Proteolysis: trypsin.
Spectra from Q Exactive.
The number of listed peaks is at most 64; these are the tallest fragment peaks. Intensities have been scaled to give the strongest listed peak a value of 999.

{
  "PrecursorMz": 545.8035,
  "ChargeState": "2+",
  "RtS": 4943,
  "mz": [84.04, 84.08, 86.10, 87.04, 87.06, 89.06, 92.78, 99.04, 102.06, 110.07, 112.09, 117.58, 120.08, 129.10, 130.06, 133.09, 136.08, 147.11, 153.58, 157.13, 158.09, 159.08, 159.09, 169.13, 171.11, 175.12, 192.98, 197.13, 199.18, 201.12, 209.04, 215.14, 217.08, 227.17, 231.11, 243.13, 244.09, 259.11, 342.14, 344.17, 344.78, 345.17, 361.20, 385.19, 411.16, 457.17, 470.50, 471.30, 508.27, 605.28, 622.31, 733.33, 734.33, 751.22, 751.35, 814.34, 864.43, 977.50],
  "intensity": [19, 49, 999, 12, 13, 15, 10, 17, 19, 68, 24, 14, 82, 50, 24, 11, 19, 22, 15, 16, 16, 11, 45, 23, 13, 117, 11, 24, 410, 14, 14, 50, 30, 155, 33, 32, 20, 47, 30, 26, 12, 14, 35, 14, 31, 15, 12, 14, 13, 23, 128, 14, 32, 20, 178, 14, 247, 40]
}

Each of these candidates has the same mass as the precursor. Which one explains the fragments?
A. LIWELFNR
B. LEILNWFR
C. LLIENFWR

C, sequence LLIENFWR. In terms of matched b and y ions, the counts are 4 for A, 5 for B and 8 for C.

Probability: 0.99
Assigned peaks:
- immonium E-H2O, 84.04
- immonium L/I, 86.10
- immonium N, 87.06
- immonium E, 102.06
- immonium R-NH3, 112.09
- immonium F, 120.08
- y(1)-NH3, 158.09
- immonium W, 159.09
- y(1), 175.12
- a(2), 199.18
- internal IE-CO, 215.14
- b(2), 227.17
- internal IE, 243.13
- internal EN, 244.09
- y(2)-NH3, 344.17
- y(2), 361.20
- y(3), 508.27
- y(4)-NH3, 605.28
- y(4), 622.31
- y(5)-NH3, 734.33
- y(5), 751.35
- y(6), 864.43
- y(7), 977.50